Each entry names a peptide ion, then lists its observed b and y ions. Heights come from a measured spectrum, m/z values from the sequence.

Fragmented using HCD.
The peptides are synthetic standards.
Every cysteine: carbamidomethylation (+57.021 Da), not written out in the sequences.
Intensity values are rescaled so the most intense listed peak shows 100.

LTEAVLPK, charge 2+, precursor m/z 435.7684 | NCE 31
244.166:100.0 [y2]
656.398:73.9 [y6]
757.445:64.6 [y7]
215.139:30.5 [b2]
527.355:27.9 [y5]
357.250:26.2 [y3]
147.113:24.0 [y1]
514.287:6.9 [b5]
456.318:6.9 [y4]
415.219:6.3 [b4]
379.226:4.6 [y7(2+)]

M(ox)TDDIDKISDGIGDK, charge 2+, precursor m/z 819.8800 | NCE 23
489.267:100.0 [y5]
1150.493:73.5 [b10]
691.326:47.9 [y7]
932.505:41.1 [y9]
319.161:39.0 [y3]
1047.532:35.6 [y10]
707.255:35.2 [b6]
948.434:29.3 [b8]
479.144:23.5 [b4]
1320.599:22.1 [b12]
804.410:22.0 [y8]
1492.647:20.7 [b14]
147.113:20.5 [y1]
592.228:20.3 [b5]
1275.643:20.3 [y12]
746.827:18.2 [b14(2+)]
1160.616:15.8 [y11]
835.350:9.1 [b7]
364.117:8.6 [b3]
249.090:7.3 [b2]
638.325:6.9 [y12(2+)]
695.838:6.0 [y13(2+)]
604.294:5.8 [y6]

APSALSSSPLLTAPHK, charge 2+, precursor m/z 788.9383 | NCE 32
1137.626:100.0 [y11]
381.224:96.4 [y3]
876.530:64.1 [y8]
256.129:53.0 [b3]
327.166:48.7 [b4]
1050.594:46.2 [y10]
1250.710:33.5 [y12]
963.562:30.9 [y9]
553.309:25.3 [y5]
452.262:25.3 [y4]
1408.779:23.1 [y14]
440.250:22.9 [b5]
169.097:22.4 [b2]
284.172:15.5 [y2]
753.420:13.2 [y15(2+)]
1321.747:12.7 [y13]
666.393:11.1 [y6]
527.282:7.2 [b6]
147.113:3.2 [y1]
701.346:3.2 [b8]
911.483:3.1 [b10]
779.477:3.0 [y7]
614.314:3.0 [b7]
438.769:2.8 [y8(2+)]
1125.615:2.2 [b12]
1196.652:2.1 [b13]
569.317:2.1 [y11(2+)]
704.893:1.7 [y14(2+)]

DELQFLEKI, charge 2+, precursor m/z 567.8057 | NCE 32
245.077:100.0 [b2]
260.197:39.4 [y2]
649.392:38.1 [y5]
890.535:23.2 [y7]
389.229:22.2 [y6(2+)]
389.239:22.2 [y3]
777.451:20.9 [y6]
358.161:17.5 [b3]
502.324:17.3 [y4]
633.288:7.4 [b5]
486.219:7.3 [b4]
132.102:5.9 [y1]
746.372:2.4 [b6]
445.771:1.5 [y7(2+)]
875.415:1.1 [b7]
251.665:0.4 [y4(2+)]

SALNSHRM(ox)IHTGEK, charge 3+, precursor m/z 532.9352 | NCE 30
719.865:100.0 [y12(2+)]
663.323:77.7 [y11(2+)]
159.076:33.6 [b2]
725.846:32.3 [b13(2+)]
606.301:24.6 [y10(2+)]
147.113:18.5 [y1]
494.256:13.4 [y8(2+)]
755.383:12.7 [y13(2+)]
571.283:11.8 [y5]
434.225:8.5 [y4]
562.785:7.1 [y9(2+)]
272.160:6.3 [b3]
582.291:5.7 [b10(2+)]

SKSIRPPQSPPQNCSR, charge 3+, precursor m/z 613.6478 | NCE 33
812.405:100.0 [y14(2+)]
429.698:25.0 [y7(2+)]
761.336:15.3 [y6]
216.134:14.2 [b2]
768.889:11.1 [y13(2+)]
858.389:9.5 [y7]
981.548:6.2 [b9]
634.296:6.1 [y11(2+)]
712.347:5.6 [y12(2+)]
491.277:4.5 [b9(2+)]
381.172:4.4 [y6(2+)]
945.421:4.2 [y8]
572.352:3.4 [b5]
447.761:3.3 [b8(2+)]
539.804:2.8 [b10(2+)]
1267.585:2.4 [y11]
894.516:2.3 [b8]
536.225:2.3 [y4]
664.283:2.0 [y5]
303.166:2.0 [b3]
473.214:1.2 [y8(2+)]
175.119:1.1 [y1]
422.182:0.8 [y3]
416.250:0.6 [b4]
585.770:0.5 [y10(2+)]
876.452:0.5 [y15(2+)]
1073.479:0.5 [y9]
383.732:0.5 [b7(2+)]
588.330:0.4 [b11(2+)]
1170.532:0.4 [y10]
335.206:0.3 [b6(2+)]
669.404:0.3 [b6]
262.151:0.3 [y2]

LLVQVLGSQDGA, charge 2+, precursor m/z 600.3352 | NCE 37
227.175:100.0 [b2]
454.302:49.6 [b4]
147.076:47.0 [y2]
326.244:40.4 [b3]
553.371:35.1 [b5]
262.103:10.9 [y3]
390.162:9.2 [y4]
534.215:6.5 [y6]
647.299:5.9 [y7]

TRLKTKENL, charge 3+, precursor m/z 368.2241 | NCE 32
258.156:100.0 [b2]
429.264:72.8 [b7(2+)]
499.335:70.8 [b4]
486.285:60.7 [b8(2+)]
132.102:60.2 [y1]
364.742:58.7 [b6(2+)]
371.240:35.0 [b3]
728.478:30.5 [b6]
600.383:19.5 [b5]
300.695:13.7 [b5(2+)]

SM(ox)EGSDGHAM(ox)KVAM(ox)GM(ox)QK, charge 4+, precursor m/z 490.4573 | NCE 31
235.075:100.0 [b2]
532.571:94.7 [y15(3+)]
697.301:75.0 [y6]
575.585:54.1 [y16(3+)]
446.211:53.9 [y12(3+)]
571.772:53.3 [y10(2+)]
479.228:44.4 [y4]
626.264:38.5 [y5]
427.203:32.2 [y11(3+)]
513.564:25.3 [y14(3+)]
796.369:24.9 [y7]
536.253:21.8 [y9(2+)]
798.352:20.8 [y15(2+)]
147.113:20.7 [y1]
364.117:20.0 [b3]
668.812:17.7 [y12(2+)]
726.326:15.1 [y13(2+)]
484.553:14.4 [y13(3+)]
769.842:13.0 [y14(2+)]
462.736:12.3 [y8(2+)]
349.154:11.5 [y6(2+)]
640.301:11.1 [y11(2+)]
445.189:9.2 [b13(3+)]
275.171:8.5 [y2]
398.688:5.2 [y7(2+)]
422.207:3.8 [y3]
313.635:3.2 [y5(2+)]
862.874:3.0 [y16(2+)]
409.143:2.8 [b8(2+)]

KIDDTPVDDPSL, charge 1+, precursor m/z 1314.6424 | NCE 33
999.463:100.0 [b9]
742.362:77.1 [y7]
573.288:51.0 [b5]
884.436:49.6 [b8]
316.187:47.2 [y3]
472.240:31.5 [b4]
357.213:27.8 [b3]
769.409:27.1 [b7]
843.409:16.1 [y8]
431.214:9.7 [y4]
670.341:5.7 [b6]
546.241:4.1 [y5]
1183.548:3.5 [b11]
242.186:3.1 [b2]
219.134:2.7 [y2]
1096.516:1.6 [b10]
645.309:1.0 [y6]

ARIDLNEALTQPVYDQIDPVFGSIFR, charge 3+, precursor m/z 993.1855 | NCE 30
922.515:100.0 [y8]
1225.654:77.9 [b11]
1037.542:70.6 [y9]
883.463:36.6 [b8]
996.547:33.4 [b9]
876.951:25.2 [y15(2+)]
726.393:24.8 [y6]
1150.625:23.2 [y10]
579.325:22.5 [y5]
1393.711:21.3 [y12]
812.426:19.1 [b7]
1556.774:19.0 [y13]
549.301:19.0 [b10(2+)]
1097.595:18.4 [b10]
442.235:15.7 [b8(2+)]
1421.775:15.3 [b13]
1752.896:14.5 [y15]
406.717:12.8 [b7(2+)]
461.761:12.2 [y8(2+)]
1278.684:11.1 [y11]
498.777:11.0 [b9(2+)]
661.857:9.8 [b12(2+)]
613.330:8.2 [b11(2+)]
322.187:7.3 [y2]
456.257:6.0 [b4]
175.119:6.0 [y1]
683.383:5.8 [b6]
569.341:4.8 [b5]
522.303:4.7 [y4]
825.462:4.3 [y7]
711.391:4.2 [b13(2+)]
1261.650:4.1 [y22(2+)]
435.271:4.1 [y3]
971.007:3.6 [b17(2+)]
1584.838:3.5 [b14]
792.923:3.3 [b14(2+)]
1699.865:3.3 [b15]
850.436:2.6 [b15(2+)]
519.274:1.9 [y9(2+)]
778.891:1.8 [y13(2+)]
1655.843:1.7 [y14]
1228.626:1.6 [b22(2+)]
639.846:1.5 [y11(2+)]
1827.924:1.4 [b16]
1375.705:1.3 [y24(2+)]
342.195:1.2 [b6(2+)]
341.230:0.9 [b3]

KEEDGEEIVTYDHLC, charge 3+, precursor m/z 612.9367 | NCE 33
817.321:100.0 [b7]
808.329:78.0 [y6]
930.405:54.5 [b8]
707.282:33.1 [y5]
907.398:31.1 [y7]
688.278:27.1 [b6]
544.218:27.1 [y4]
179.048:26.9 [y1]
429.191:25.9 [y3]
502.214:9.9 [b4]
292.133:9.8 [y2]
1029.474:8.0 [b9]
790.333:7.3 [y13(2+)]
559.236:6.7 [b5]
387.187:6.5 [b3]
404.668:5.4 [y6(2+)]
258.145:3.5 [b2]
409.164:3.2 [b7(2+)]
1020.482:2.8 [y8]
565.764:2.3 [b10(2+)]
773.339:1.7 [b13(2+)]
344.643:1.5 [b6(2+)]
454.203:1.5 [y7(2+)]
354.145:1.2 [y5(2+)]